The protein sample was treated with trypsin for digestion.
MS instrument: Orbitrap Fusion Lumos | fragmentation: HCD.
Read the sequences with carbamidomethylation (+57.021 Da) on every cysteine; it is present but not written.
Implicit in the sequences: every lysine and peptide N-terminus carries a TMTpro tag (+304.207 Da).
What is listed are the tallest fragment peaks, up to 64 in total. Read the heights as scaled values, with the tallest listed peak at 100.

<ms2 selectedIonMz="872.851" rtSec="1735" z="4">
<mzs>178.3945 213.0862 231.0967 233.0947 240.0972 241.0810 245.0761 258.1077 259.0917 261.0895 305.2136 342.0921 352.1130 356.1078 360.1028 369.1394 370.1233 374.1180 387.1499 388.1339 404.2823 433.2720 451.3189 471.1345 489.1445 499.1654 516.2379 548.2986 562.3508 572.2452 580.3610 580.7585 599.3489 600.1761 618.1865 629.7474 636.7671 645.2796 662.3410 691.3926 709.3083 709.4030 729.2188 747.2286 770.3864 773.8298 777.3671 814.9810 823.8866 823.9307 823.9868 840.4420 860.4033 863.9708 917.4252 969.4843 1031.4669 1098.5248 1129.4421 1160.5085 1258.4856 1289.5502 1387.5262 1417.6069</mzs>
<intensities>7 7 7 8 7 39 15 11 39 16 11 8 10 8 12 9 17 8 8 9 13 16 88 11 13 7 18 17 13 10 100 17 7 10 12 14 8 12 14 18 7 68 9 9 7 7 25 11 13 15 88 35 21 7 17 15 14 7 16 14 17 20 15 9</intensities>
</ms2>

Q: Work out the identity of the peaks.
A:
m/z 451.3189: y_1
m/z 580.3610: y_2
m/z 709.4030: y_3
m/z 840.4420: y_4
m/z 969.4843: y_5
m/z 1098.5248: y_6
m/z 433.2720: b_1
m/z 548.2986: b_2
m/z 662.3410: b_3
m/z 777.3671: b_4
m/z 1129.4421: b_7
m/z 1258.4856: b_8
m/z 1387.5262: b_9
m/z 562.3508: y_2-H2O
m/z 691.3926: y_3-H2O
m/z 860.4033: b_5-H3PO4
m/z 917.4252: b_6-H3PO4
m/z 1031.4669: b_7-H3PO4
m/z 1160.5085: b_8-H3PO4
m/z 1289.5502: b_9-H3PO4
m/z 1417.6069: b_10-H3PO4
m/z 231.0967: internal EE-CO
m/z 233.0947: internal EM-CO
m/z 240.0972: internal EQ-H2O
m/z 241.0810: internal EE-H2O
m/z 245.0761: internal ED
m/z 258.1077: internal EQ
m/z 259.0917: internal EE
m/z 261.0895: internal EM
m/z 342.0921: internal EDD-H2O
m/z 356.1078: internal EED-H2O
m/z 360.1028: internal EDD
m/z 369.1394: internal EEQ-H2O
m/z 370.1233: internal EEE-H2O
m/z 374.1180: internal EED
m/z 387.1499: internal EEQ
m/z 388.1339: internal EEE
m/z 489.1445: internal EEDD
m/z 305.2136: cleaved tag

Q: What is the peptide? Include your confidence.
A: QDNDT(+79.97)GNEEQEEEEDDEEEMEEK (near certain)